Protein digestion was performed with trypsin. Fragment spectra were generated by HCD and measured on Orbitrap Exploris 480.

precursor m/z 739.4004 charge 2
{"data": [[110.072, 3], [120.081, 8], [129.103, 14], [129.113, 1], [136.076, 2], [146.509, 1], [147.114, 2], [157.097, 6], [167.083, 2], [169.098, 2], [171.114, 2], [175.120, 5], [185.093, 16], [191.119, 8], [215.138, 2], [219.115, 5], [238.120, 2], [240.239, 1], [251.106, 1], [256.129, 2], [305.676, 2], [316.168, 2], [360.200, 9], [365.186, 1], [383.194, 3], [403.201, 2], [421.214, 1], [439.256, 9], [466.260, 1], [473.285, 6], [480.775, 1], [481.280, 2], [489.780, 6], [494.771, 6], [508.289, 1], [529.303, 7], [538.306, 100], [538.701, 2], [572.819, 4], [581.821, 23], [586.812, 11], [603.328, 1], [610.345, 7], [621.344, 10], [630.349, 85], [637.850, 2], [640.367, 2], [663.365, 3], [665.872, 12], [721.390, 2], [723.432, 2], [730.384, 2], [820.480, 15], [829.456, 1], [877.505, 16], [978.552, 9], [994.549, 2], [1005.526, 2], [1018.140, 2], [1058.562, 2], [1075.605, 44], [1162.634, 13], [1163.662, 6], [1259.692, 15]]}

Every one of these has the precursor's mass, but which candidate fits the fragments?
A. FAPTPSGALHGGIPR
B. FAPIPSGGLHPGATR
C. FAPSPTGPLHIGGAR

(C)
Matched b and y fragment ions: 11 for A, 8 for B and 21 for C.

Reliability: almost certain
Peak assignments:
- imm(H), 110.072
- imm(F), 120.081
- imm(R), 129.113
- int PS-CO, 157.097
- int PS-H2O, 167.083
- int AP, 169.098
- int IG, 171.114
- y1, 175.120
- int PS, 185.093
- a2, 191.119
- b2, 219.115
- int APS-H2O, 238.120
- int APS, 256.129
- b3, 316.168
- y4, 360.200
- int PSPT, 383.194
- b4, 403.201
- y9^2+, 439.256
- y5, 473.285
- y10-H2O^2+, 480.775
- y10-H2O^2+ iso1, 481.280
- y10^2+, 489.780
- y11-H2O^2+, 529.303
- y11^2+, 538.306
- y12-H2O^2+, 572.819
- y12^2+, 581.821
- int PTGPLH, 603.328
- y6, 610.345
- y13-H2O^2+, 621.344
- y13^2+, 630.349
- y14^2+, 665.872
- y7, 723.432
- prec-H2O^2+, 730.384
- y8, 820.480
- y9, 877.505
- y10, 978.552
- b10, 1005.526
- y11-NH3, 1058.562
- y11, 1075.605
- y12, 1162.634
- y13, 1259.692